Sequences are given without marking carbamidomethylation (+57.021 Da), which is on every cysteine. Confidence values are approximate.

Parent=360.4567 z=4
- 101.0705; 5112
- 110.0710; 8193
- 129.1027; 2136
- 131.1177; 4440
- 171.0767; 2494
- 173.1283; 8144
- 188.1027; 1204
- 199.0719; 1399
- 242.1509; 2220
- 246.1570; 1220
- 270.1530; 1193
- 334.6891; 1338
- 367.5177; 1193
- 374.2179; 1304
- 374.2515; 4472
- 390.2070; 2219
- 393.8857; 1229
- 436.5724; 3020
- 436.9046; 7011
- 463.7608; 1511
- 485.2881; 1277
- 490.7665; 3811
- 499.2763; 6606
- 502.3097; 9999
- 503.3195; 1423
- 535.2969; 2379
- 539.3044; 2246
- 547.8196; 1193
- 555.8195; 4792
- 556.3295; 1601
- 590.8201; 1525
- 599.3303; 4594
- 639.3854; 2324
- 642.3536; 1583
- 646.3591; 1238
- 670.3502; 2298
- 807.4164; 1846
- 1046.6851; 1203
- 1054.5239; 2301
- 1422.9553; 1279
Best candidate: IQSLARMHQARK
Confidence in the match: 99%
Modified residues: none
Precursor error: -0.7 ppm
Share of listed intensity explained: 48%
Cleavages seen: 6 of 11
Source protein: Ras GTPase-activating-like protein IQGAP1 (IQGAP1, P46940)
Residues: 812-823
Organism: Homo sapiens
Measured neutral mass: 1437.798 Da
Fragment ions:
imm. Q 101.0705
imm. H 110.0710
y1-H2O 129.1027
b2 242.1509
y3 374.2515
y7++ 463.7608
y4-NH3 485.2881
y8-NH3++ 490.7665
y8++ 499.2763
y4 502.3097
y9++ 555.8195
y10-NH3++ 590.8201
y10++ 599.3303

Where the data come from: The sample analysed here came from Homo sapiens. The sample was digested using trypsin. The peptide ions were fragmented by HCD.